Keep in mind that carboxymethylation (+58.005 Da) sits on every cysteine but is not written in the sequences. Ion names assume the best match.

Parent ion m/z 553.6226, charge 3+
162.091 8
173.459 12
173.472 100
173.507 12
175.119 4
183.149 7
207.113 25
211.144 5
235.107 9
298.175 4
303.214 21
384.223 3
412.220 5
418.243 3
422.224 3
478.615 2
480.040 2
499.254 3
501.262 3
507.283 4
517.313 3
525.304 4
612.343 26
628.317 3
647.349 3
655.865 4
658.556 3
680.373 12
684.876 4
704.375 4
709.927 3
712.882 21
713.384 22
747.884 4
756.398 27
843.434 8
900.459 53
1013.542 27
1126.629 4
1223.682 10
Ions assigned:
y7 900.46
y8 1013.54
y14^2+ 756.40
y10^2+ 612.34
a2 207.11
y13^2+ M+1 713.38
y2 303.21
y13^2+ 712.88
y5 680.37
y10 1223.68
b2 235.11
y6 843.43
int. PI-CO 183.15
int. PI 211.14
y14-NH3^2+ 747.88
y13-NH3^2+ 704.38
y9 1126.63
y1 175.12
y11^2+ 655.87
int. SPI 298.18
y6^2+ 422.22
y11-NH3^2+ 647.35
b7-H2O 628.32
y4 517.31
y3 418.24
Candidates:
* FSGGSPILGYYVDKR (0.50)
* FSGGSPIIGYYVDKR (0.50)
Neutral mass: 1657.846 Da

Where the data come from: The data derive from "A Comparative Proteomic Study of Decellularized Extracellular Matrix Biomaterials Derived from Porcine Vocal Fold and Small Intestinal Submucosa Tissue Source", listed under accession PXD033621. Origin (species): Sus scrofa. Conditions of this sample: material: vocal fold; treatment: native (not decellularized). The protein sample was treated with trypsin for digestion. Acquired on Orbitrap Fusion.